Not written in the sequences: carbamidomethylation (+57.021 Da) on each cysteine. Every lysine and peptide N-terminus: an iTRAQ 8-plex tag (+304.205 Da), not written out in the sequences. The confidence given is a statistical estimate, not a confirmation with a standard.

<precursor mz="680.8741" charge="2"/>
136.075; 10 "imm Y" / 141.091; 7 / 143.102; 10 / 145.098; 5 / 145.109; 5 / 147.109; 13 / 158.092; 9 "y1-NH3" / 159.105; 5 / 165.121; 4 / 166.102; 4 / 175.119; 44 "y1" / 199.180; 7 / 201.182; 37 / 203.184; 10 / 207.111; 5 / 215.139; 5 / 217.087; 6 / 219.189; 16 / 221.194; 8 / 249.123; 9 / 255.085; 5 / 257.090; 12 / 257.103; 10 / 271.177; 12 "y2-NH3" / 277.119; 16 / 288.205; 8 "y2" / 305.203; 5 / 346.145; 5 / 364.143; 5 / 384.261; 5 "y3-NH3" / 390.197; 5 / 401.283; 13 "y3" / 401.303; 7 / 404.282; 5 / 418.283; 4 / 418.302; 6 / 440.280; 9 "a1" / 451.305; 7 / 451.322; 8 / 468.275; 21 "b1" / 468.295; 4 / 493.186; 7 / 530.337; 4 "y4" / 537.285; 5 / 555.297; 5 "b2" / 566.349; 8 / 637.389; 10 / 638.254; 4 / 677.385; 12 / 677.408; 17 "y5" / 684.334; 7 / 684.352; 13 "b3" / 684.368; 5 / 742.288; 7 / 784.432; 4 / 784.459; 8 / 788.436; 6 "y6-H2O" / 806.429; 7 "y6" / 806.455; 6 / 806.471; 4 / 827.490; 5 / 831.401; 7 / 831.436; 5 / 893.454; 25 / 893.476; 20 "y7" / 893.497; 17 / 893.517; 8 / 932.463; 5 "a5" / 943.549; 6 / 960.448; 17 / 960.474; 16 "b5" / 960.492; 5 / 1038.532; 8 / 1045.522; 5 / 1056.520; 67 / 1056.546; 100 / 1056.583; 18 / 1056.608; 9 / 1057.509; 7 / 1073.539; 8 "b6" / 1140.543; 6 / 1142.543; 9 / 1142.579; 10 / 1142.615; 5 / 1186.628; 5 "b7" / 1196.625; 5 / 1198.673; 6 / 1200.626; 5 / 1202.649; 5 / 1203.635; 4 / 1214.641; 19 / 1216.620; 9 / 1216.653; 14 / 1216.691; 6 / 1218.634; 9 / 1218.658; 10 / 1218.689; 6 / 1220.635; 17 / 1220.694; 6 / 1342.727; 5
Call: YSEFELLR
Probability correct: 99%
Modified residues: only the fixed ones
Molecular formula: C56[13C]7H97N14[15N]O18
Monoisotopic mass: 1359.7341 Da
Mass error: -0.3 ppm
Explained intensity: 23%
Bond coverage: 7 of 7
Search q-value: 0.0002
Protein's organism: Felis catus
Measured neutral mass: 1359.734 Da

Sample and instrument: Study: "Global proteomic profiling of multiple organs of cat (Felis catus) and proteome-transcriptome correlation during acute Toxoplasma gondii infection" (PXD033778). In terms of species, the sample is from Felis catus. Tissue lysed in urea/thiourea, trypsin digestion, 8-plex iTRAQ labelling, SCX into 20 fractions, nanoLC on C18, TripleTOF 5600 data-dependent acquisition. The sample: time: 7 days post-infection. Cleaved with trypsin. The measurements were made on TripleTOF 5600.